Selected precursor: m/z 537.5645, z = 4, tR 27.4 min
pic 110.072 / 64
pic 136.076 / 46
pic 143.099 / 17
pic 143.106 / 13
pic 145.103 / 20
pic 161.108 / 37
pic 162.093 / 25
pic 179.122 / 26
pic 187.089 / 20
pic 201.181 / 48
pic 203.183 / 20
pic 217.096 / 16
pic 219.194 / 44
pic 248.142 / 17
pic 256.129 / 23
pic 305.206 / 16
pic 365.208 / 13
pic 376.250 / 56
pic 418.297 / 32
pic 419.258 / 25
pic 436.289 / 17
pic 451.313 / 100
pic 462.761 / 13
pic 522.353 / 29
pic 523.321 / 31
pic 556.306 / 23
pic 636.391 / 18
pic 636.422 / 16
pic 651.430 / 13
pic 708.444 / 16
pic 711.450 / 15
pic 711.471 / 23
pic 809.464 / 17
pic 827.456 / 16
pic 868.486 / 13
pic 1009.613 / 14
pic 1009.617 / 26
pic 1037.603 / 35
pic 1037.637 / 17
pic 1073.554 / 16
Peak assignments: 451.313 y(1), 110.072 imm H, 1037.603 b(7), 419.258 b(1), 256.129 int TGP, 556.306 b(2), 809.464 b(5)-H2O, 827.456 b(5), 708.444 y(4), 462.761 b(6)^2, 651.430 y(3)
Best candidate: (itraq8)-NHLTGPIPASFGSLK(itraq8), 0.99
Species: Arachis hypogaea | Neutral mass: 2146.229 Da | Order not shown by the fragments: L3-G5, P8-F11, S13-L14

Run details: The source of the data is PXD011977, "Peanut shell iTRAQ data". The biological source of the sample is Arachis hypogaea. The proteins were cleaved with trypsin. Acquired on TripleTOF 5600.